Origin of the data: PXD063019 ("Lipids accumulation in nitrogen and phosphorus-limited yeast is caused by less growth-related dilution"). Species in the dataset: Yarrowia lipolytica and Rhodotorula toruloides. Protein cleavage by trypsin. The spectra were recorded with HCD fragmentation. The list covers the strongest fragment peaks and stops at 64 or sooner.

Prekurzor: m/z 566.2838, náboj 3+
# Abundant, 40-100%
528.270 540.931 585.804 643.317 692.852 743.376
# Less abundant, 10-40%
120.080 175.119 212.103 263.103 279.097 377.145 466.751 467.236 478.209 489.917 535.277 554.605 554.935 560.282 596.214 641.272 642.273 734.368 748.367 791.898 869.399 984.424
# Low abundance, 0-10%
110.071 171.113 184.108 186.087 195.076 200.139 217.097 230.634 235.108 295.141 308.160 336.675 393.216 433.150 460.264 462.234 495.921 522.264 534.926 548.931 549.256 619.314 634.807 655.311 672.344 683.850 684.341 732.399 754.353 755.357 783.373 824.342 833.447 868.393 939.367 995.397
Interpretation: NPTVDTHFLPDRER
ID confidence: secure
Not ruled out: -
Mods: none
Formula: C73H113N23O24
Intensity explained: 53%
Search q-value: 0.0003
Neutral mass: 1695.830 Da
Order taken from the database: P10-D11, R12-E13
Interpreted peaks: 110.071 is imm(H); 120.080 is imm(F); 175.119 is y1; 184.108 is a2; 195.076 is b2-17; 212.103 is b2; 230.634 is y3^2; 295.141 is b3-18; 336.675 is y5^2; 393.216 is y6^2; 460.264 is y3; 462.234 is y11^3; 466.751 is y7^2; 495.921 is y12^3; 528.270 is y13^3; 535.277 is y8^2; 560.282 is parent-18^3; 585.804 is y9^2; 634.807 is y10-17^2; 643.317 is y10^2; 655.311 is y5-17; 672.344 is y5; 683.850 is y11-18^2; 684.341 is y11-17^2; 692.852 is y11^2; 734.368 is y12-18^2; 743.376 is y12^2; 791.898 is y13^2